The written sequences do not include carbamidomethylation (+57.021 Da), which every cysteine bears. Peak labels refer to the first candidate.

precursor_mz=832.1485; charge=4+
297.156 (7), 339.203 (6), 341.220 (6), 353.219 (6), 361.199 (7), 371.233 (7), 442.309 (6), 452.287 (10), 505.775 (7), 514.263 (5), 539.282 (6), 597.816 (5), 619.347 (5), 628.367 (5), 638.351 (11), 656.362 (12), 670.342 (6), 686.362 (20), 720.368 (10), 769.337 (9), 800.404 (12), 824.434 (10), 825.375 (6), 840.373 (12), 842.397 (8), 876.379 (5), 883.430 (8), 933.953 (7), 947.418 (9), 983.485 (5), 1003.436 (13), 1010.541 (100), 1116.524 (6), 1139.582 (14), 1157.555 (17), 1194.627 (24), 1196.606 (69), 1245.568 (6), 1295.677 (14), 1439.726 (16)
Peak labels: 876.379: y8, 947.418: y9 +A, 1157.555: y11 +PI, 514.263: b5, 983.485: b10
Rank 1: SLQNAGVDPTFLSAAGYGQYQPIAANDSAENR - 60%
Neutral mass: 3324.565 Da
Probably mixed in: EVNTGNNLPAQIELYATDGDAYK [z=3] - 769.337: y7, 840.373: y8, 842.397: b8, 1003.436: y9, 1116.524: y10, 1245.568: y11

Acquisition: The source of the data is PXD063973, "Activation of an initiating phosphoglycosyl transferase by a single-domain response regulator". Species of origin: Myxococcus xanthus DK 1622. For digestion, trypsin was used. Instrument: Orbitrap Exploris 480 (fragmentation by HCD).